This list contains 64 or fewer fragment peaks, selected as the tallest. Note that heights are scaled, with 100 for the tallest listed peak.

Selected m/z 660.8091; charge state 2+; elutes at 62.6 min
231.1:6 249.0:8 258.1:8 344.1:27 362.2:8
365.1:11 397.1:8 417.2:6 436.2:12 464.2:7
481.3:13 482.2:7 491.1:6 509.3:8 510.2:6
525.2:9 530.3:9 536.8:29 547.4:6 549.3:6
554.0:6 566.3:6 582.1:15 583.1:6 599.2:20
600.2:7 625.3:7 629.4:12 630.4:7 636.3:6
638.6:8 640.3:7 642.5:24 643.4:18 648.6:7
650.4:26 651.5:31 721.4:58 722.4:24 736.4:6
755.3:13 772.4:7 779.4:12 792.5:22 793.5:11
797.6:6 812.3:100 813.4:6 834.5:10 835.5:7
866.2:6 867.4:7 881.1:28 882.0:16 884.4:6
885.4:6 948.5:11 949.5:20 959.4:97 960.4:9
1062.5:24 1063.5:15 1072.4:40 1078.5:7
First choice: FTIFGDDYNTK
Match confidence: 0.99
Could also be: none
Formula: C61H85N13O20 | Monoisotopic mass: 1319.6034 Da | Matched intensity: 41% | Stretches of unproven order: F1-T2, Y8-K11
Ions assigned: b2 at 249.0, b3-H2O or y3-H2O at 344.1, a4 at 481.3, b4 at 509.3, y4 at 525.2, y9^2 at 536.8, b5 at 566.3, y5 at 640.3, p-H2O^2 at 651.5, y6 at 755.3, y7 at 812.3, y7 iso1 at 813.4, y8 at 959.4, y8 iso1 at 960.4, y9 at 1072.4

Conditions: The peptides result from digestion with trypsin. The instrument was LTQ Orbitrap Velos, and the fragmentation method was CID. Fragment m/z values are accurate only to about 0.5.